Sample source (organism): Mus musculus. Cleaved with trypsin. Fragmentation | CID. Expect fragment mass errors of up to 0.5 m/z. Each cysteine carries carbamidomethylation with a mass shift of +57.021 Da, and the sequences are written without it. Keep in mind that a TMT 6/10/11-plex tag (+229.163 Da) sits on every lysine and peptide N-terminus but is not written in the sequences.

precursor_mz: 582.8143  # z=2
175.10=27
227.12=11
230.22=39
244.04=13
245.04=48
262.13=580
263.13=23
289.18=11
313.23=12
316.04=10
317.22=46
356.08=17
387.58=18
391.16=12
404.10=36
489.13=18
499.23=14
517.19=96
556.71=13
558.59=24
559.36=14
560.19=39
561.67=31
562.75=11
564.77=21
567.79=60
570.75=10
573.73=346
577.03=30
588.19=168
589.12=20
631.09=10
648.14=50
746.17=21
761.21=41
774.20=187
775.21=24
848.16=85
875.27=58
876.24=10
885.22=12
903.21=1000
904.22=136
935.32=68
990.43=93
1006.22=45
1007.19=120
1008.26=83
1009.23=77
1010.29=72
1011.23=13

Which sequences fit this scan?
  SSLAWESR	99%

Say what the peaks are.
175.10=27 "y1"
227.12=11 "n/a"
230.22=39 "n/a"
244.04=13 "n/a"
245.04=48 "y2-NH3"
262.13=580 "y2"
263.13=23 "n/a"
289.18=11 "n/a"
313.23=12 "n/a"
316.04=10 "n/a"
317.22=46 "b1"
356.08=17 "n/a"
387.58=18 "n/a"
391.16=12 "n/a"
404.10=36 "b2"
489.13=18 "n/a"
499.23=14 "n/a"
517.19=96 "b3"
556.71=13 "n/a"
558.59=24 "n/a"
559.36=14 "n/a"
560.19=39 "n/a"
561.67=31 "n/a"
562.75=11 "n/a"
564.77=21 "n/a"
567.79=60 "n/a"
570.75=10 "n/a"
573.73=346 "prec-H2O++"
577.03=30 "y4"
588.19=168 "b4"
589.12=20 "b4 M+1"
631.09=10 "n/a"
648.14=50 "y5"
746.17=21 "n/a"
761.21=41 "y6"
774.20=187 "b5"
775.21=24 "b5 M+1"
848.16=85 "y7"
875.27=58 "a6"
876.24=10 "n/a"
885.22=12 "n/a"
903.21=1000 "b6"
904.22=136 "b6 M+1"
935.32=68 "n/a"
990.43=93 "b7"
1006.22=45 "n/a"
1007.19=120 "n/a"
1008.26=83 "n/a"
1009.23=77 "n/a"
1010.29=72 "n/a"
1011.23=13 "n/a"

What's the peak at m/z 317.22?
m/z 317.22 is assigned as b1, that is, the first residue (S), charge 1+.

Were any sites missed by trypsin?
None.

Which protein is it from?
Chondroitin sulfate proteoglycan 5 (Cspg5, Q71M36), residues 48 to 55.